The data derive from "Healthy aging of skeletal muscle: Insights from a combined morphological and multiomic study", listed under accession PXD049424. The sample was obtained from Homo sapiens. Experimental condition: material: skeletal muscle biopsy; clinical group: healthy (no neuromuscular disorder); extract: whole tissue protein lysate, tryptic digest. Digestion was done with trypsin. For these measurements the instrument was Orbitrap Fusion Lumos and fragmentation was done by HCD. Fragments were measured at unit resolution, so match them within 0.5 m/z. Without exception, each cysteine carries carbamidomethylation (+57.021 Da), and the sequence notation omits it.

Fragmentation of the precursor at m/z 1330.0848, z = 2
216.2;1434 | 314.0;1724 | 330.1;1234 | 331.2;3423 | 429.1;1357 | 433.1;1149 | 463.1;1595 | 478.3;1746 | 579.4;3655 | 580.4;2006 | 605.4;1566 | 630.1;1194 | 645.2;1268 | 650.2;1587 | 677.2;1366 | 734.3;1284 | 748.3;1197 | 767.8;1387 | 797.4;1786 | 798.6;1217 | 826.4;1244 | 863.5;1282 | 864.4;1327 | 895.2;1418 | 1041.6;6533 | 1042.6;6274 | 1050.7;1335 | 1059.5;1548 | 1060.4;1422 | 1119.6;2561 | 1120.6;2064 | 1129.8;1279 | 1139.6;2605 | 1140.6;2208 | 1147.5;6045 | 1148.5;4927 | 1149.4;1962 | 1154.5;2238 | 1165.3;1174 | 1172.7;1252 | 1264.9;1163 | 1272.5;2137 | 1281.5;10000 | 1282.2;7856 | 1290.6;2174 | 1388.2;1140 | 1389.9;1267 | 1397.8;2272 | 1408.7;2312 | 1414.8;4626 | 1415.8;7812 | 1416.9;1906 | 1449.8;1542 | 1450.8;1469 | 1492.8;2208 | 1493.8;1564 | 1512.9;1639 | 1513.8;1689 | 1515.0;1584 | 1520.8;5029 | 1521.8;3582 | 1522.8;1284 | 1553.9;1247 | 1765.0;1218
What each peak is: y5 677.2, y6 +A 748.3, y9 +PFF 1139.6, y11 +YI 1415.8, y12 +P 1512.9, b6 605.4, b7 +E 734.3, b8 +E 863.5, b10 +FH 1147.5, b13 +PYI 1520.8, b15 +PF 1765.0, y2-H3PO4 216.2, y3-H3PO4 331.2, y4-H3PO4 478.3, y5-H3PO4 579.4, y9-H3PO4 1041.6, y12-H3PO4 1414.8, a10 1119.6, a13 1492.8, p-H3PO4++ 1281.5, y9 iso1 1140.6, b10 iso1 1148.5, y11 iso1 1416.9, y12 iso1 1513.8, b13 iso1 1521.8
Peptide matches:
#1 AFEDAAEEFHPYIPFFATFDS[Phospho]K | 99%
Modified residues: phosphorylation on S21
Theoretical neutral mass: 2658.1356 Da
Mass error: +7.3 ppm
Organism: Homo sapiens
Precursor neutral mass: 2658.155 Da
Order taken from the database: A1-A6, F9-H10, Y12-I13, P14-F15, T18-K22